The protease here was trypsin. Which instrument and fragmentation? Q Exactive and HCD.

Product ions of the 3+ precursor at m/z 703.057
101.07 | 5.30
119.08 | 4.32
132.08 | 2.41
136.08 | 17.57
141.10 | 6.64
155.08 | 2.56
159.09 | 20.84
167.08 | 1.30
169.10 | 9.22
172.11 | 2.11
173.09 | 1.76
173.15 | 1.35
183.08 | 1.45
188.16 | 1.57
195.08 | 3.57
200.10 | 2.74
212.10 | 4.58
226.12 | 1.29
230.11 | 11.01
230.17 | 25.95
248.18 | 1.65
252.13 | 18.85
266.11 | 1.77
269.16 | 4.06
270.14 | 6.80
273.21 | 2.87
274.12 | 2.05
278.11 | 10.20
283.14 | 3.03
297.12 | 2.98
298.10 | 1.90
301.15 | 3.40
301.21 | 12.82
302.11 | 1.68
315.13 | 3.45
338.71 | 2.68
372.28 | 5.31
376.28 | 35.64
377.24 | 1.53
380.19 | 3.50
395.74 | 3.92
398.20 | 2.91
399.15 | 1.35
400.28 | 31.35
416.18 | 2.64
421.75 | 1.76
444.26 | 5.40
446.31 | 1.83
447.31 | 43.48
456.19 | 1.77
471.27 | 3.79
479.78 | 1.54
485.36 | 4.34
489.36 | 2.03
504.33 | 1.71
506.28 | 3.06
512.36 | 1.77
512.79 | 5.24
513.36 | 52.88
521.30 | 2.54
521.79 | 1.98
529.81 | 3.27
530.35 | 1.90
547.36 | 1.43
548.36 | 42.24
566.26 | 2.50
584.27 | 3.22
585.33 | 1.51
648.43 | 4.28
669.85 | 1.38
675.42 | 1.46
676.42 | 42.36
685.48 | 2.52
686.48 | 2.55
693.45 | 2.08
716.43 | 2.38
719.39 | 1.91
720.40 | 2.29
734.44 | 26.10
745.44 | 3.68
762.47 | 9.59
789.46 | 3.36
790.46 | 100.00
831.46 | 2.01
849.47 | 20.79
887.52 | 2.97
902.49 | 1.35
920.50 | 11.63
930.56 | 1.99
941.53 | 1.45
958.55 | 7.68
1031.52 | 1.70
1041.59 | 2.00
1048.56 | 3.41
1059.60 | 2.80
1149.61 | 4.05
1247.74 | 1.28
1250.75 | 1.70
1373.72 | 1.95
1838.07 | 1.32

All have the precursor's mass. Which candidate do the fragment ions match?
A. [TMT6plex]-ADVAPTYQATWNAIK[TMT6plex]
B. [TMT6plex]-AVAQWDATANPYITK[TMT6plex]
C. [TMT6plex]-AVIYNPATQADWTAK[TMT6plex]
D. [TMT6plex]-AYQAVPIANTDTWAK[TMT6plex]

Candidate C, [TMT6plex]-AVIYNPATQADWTAK[TMT6plex].

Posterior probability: 0.99
Fragment annotation: 790.46 (b5), 513.36 (b3), 447.31 (y2), 676.42 (b4), 548.36 (y3), 376.28 (y1), 400.28 (b2), 734.44 (y4), 230.17 (tag ion), 159.09 (W immonium), 849.47 (y5), 252.13 (int. PAT-H2O), 136.08 (Y immonium), 301.21 (b1), 920.50 (y6), 230.11 (int. TQ), 278.11 (int. YN), 762.47 (a5), 169.10 (int. PA), 958.55 (b7), 270.14 (int. PAT), 141.10 (int. PA-CO), 372.28 (a2), 101.07 (Q immonium), 212.10 (int. NP), 485.36 (a3), 648.43 (a4), 1149.61 (y8), 315.13 (int. QAD), 1048.56 (y7), 301.15 (int. ATQ), 584.27 (int. PATQAD), 283.14 (int. NPA), 887.52 (b6), 398.20 (int. PATQ), 273.21 (a1), 1059.60 (b8), 200.10 (int. QA), 416.18 (int. TQAD), 155.08 (int. AT-H2O), 716.43 (y4-H2O), 172.11 (int. QA-CO), 274.12 (int. DW-CO), 831.46 (y5-H2O), 1041.59 (b8-H2O), 930.56 (a7), 1373.72 (b11), 530.35 (y3-H2O), 173.09 (int. AT), 302.11 (int. DW), 941.53 (b7-NH3), 902.49 (y6-H2O)